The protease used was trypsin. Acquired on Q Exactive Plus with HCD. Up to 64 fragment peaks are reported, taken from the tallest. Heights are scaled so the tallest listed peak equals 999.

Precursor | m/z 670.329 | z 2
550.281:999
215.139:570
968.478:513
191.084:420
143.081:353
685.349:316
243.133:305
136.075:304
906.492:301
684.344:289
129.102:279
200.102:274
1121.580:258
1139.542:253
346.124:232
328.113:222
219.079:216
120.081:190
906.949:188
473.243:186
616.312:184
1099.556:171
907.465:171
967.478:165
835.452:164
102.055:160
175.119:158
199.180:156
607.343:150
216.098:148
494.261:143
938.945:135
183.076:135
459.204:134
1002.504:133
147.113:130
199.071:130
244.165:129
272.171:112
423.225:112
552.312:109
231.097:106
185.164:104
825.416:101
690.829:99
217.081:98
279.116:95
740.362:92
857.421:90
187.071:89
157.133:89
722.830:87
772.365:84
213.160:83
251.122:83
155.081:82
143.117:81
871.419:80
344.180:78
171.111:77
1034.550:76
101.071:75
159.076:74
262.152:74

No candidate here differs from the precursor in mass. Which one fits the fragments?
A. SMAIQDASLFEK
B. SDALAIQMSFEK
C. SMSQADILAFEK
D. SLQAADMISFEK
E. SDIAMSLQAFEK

Choice C (SMSQADILAFEK).

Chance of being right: 0.99
Peaks accounted for: 191.084: a2, 906.492: y8, 129.102: y1-H2O, 1121.580: y10, 219.079: b2, 120.081: imm F, 835.452: y7, 102.055: imm E, 607.343: y5, 494.261: y4, 147.113: y1, 423.225: y3, 1034.550: y9, 101.071: imm Q